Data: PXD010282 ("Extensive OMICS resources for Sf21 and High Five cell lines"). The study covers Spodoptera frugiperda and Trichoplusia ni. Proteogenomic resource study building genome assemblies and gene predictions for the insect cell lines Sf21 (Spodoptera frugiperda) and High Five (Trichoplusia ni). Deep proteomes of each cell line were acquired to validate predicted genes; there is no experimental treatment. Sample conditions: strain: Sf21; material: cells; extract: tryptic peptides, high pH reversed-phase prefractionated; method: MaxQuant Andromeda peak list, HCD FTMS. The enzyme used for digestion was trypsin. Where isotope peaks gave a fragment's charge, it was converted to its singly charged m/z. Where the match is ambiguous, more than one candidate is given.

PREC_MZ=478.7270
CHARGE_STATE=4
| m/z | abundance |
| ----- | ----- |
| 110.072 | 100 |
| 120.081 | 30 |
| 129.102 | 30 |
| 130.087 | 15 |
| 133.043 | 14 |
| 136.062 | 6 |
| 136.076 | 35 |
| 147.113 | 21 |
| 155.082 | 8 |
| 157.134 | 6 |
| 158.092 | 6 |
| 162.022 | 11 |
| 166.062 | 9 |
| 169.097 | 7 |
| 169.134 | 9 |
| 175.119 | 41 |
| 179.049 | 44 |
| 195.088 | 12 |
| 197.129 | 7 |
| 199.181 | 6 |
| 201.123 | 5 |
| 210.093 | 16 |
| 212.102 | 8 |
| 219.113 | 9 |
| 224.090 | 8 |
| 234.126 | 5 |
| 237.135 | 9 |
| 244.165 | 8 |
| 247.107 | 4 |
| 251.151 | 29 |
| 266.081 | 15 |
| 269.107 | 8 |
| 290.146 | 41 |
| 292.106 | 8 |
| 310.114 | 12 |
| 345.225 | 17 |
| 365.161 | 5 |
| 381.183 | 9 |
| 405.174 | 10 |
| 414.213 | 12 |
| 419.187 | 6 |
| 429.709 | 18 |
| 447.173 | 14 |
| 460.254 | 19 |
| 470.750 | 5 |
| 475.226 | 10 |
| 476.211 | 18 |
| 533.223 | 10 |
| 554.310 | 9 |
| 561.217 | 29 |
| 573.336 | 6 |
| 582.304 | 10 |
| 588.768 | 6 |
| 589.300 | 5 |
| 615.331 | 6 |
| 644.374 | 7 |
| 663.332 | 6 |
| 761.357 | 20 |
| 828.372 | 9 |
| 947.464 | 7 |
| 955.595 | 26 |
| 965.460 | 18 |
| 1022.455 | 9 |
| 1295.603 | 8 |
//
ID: HGDHNPAVHGPGFLAN(+0.98)DR (confidence 0.99)
Modifications: deamidation on N16 | Molecular formula: C82H118N28O26 | Backbone bonds with an ion: 14 of 17 | Observed mass: 1910.879 Da | Residues the ladder does not order: H1-G2, P6-A7, P11-G12
Peak annotations: 175.119 -> y1 | 290.146 -> y2 | 405.174 -> y3 | 476.211 -> y4 | 589.300 -> y5 | 947.464 -> y9 | 195.088 -> b2 | 310.114 -> b3 | 447.173 -> b4 | 224.090 -> b4 2+ | 561.217 -> b5 | 365.161 -> b7 2+ | 828.372 -> b8 | 1022.455 -> b10 | 588.768 -> b12 2+ | 158.092 -> y1-NH3 | 292.106 -> b3-H2O | 533.223 -> a5 | 212.102 -> int GPG | 110.072 -> imm(H) | 120.081 -> imm(F)